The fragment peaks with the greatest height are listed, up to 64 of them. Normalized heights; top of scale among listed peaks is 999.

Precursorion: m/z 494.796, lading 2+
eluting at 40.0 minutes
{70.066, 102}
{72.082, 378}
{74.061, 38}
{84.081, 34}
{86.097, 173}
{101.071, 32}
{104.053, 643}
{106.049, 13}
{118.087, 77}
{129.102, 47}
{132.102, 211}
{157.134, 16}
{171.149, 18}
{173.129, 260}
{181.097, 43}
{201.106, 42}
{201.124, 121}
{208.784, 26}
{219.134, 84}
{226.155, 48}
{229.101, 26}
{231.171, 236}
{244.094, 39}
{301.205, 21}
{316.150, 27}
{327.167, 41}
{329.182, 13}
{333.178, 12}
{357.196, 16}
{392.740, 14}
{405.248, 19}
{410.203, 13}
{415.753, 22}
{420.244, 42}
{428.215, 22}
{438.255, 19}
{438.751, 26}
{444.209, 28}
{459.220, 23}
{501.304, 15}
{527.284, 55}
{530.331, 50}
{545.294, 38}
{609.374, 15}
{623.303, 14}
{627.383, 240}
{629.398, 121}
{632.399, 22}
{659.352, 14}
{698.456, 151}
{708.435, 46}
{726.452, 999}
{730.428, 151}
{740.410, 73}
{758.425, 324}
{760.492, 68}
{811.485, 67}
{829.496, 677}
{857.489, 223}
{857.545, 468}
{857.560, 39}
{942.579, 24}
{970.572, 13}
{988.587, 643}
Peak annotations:
70.066,P immonium
72.082,V immonium
84.081,K-NH3 immonium
86.097,L/I immonium
104.053,M immonium
132.102,y1
201.106,a2
226.155,int. PK
229.101,b2
231.171,y2
357.196,b3
420.244,b8-H2O^2
627.383,int. PKKSSV
632.399,y6
659.352,b6
730.428,a7
740.410,b7-H2O
758.425,b7
760.492,y7
829.496,a8
857.489,b8
857.545,y8
988.587,prec
Best match: MPKKSSVVL, secure, 99%
Monoisotopic mass: 987.5787 Da | Explained intensity: 64% | Protein's organism: Homo sapiens

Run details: This one is from Homo sapiens. Sample conditions: material: lung tumor tissue; clinical group: non-small cell lung carcinoma; extract: MHC class I immunoprecipitation (W6/32), eluted peptides. There was no protease digestion in this experiment. Mass spectrometer used: orbitrap.